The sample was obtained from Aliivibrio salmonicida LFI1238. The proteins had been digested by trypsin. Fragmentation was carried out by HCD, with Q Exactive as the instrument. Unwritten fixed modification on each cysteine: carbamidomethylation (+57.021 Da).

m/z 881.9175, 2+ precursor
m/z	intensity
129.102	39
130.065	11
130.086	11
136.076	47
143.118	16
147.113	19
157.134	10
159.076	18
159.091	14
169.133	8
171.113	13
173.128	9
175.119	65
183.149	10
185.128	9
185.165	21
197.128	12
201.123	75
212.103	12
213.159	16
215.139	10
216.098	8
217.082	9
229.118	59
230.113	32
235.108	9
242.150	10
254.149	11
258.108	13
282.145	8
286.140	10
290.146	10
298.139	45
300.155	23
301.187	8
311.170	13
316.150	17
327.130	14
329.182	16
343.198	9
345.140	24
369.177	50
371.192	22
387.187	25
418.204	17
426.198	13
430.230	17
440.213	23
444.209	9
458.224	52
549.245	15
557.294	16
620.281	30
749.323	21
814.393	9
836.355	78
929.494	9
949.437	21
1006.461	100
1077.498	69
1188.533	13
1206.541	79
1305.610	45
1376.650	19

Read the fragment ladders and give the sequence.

With a charge of 2+, the precursor at m/z 881.9175 amounts to 1761.820 Da as a neutral molecule.

Here is the y series, read from the C-terminus and starting from water plus a proton (19.018):
y1 175.119: +156.101 = R
y2 290.146: +115.027 = D
y3 418.204: +128.058 = Q
y4 549.245: +131.041 = M
y5 620.281: +71.036 = A
y6 749.323: +129.042 = E
y7 836.355: +87.032 = S
y8 949.437: +113.082 = L/I
y9 1006.461: +57.024 = G
y10 1077.498: +71.037 = A
y11 1206.541: +129.043 = E
y12 1305.610: +99.069 = V
y13 1376.650: +71.040 = A
Last y ion to MH+: 386.18 = a gap, left open

b series | from N-terminus | start H+ (1.007):
b2 229.118: +228.111 = a gap consistent with D + L/I, or E + V, or M + P
b3 316.150: +87.032 = S
b4 387.187: +71.037 = A
b5 458.224: +71.037 = A
b6 557.294: +99.070 = V
b? 814.393: +257.099 = a gap consistent with A + W, or C(+57.02) + P, or E + Q

Combined: [228.111]SAAVEAGLSEAMQDR. These steps give only the mass of each gap. Read L as L or I.

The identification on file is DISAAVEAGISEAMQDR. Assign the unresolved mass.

- DI: calculated 228.111, observed 228.111
Calculated mass 1761.820 Da; observed 1761.820 Da.

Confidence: high
Labelled peaks: 143.12 = internal-AV-CO, 159.08 = internal-SA, 171.11 = internal-AV, 175.12 = y1, 201.12 = a2, 212.10 = internal-SAA-H2O, 217.08 = internal-SE, 229.12 = b2, 230.11 = internal-SAA, 242.15 = internal-AAV, 258.11 = internal-EAG, 282.15 = internal-AVE-H2O, 290.15 = y2, 298.14 = b3-H2O, 300.16 = internal-AVE, 316.15 = b3, 329.18 = internal-SAAV, 343.20 = internal-ISAA, 369.18 = b4-H2O, 371.19 = internal-AAVE, 387.19 = b4, 418.20 = y3, 430.23 = a5, 440.21 = b5-H2O, 458.22 = b5, 549.25 = y4, 557.29 = b6, 620.28 = y5, 749.32 = y6, 814.39 = b9, 836.36 = y7, 949.44 = y8, 1006.46 = y9, 1077.50 = y10, 1188.53 = y11-H2O, 1206.54 = y11, 1305.61 = y12, 1376.65 = y13